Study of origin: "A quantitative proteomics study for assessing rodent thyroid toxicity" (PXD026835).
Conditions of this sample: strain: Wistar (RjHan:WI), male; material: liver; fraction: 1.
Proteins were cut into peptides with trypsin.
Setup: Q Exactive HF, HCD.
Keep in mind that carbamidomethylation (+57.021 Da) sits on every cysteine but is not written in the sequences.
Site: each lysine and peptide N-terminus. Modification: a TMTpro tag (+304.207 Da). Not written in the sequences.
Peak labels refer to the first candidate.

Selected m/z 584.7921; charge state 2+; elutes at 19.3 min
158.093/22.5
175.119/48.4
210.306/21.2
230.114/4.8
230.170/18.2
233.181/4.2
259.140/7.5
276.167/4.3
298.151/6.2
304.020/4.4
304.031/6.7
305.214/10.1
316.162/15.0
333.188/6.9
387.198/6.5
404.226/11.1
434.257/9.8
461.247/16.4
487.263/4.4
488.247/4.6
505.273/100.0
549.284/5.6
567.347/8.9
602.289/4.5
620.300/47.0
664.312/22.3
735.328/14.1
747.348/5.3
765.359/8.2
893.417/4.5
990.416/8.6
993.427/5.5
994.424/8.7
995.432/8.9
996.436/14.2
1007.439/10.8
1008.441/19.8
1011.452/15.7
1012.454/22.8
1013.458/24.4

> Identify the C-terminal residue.
Arginine, R.

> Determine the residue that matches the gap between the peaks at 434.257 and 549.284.
Gap of 115.027 observed, consistent with residue mass 115.027 for aspartate (D).

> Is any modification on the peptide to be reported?
No modification to report.

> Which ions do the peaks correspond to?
[(175.119, "y1"), (276.167, "y2"), (333.188, "y3"), (404.226, "y4"), (505.273, "y5"), (620.300, "y6"), (735.328, "y7"), (434.257, "b1"), (549.284, "b2"), (664.312, "b3"), (765.359, "b4"), (893.417, "b6"), (158.093, "y1-NH3"), (259.140, "y2-NH3"), (316.162, "y3-NH3"), (387.198, "y4-NH3"), (487.263, "y5-H2O"), (488.247, "y5-NH3"), (602.289, "y6-H2O"), (747.348, "b4-H2O"), (230.114, "internal TAG"), (305.214, "intact tag")]

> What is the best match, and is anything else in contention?
#1 EDDTAGTR [0.99]

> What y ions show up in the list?
y1, y2, y3, y4, y5, y6 and y7.

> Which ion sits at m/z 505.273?
m/z 505.273 represents y5, namely the last 5 residues (TAGTR), charge 1+.

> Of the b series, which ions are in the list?
b1, b2, b3, b4 and b6.

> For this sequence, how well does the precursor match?
We calculate m/z 584.7919, so the error is +0.4 ppm.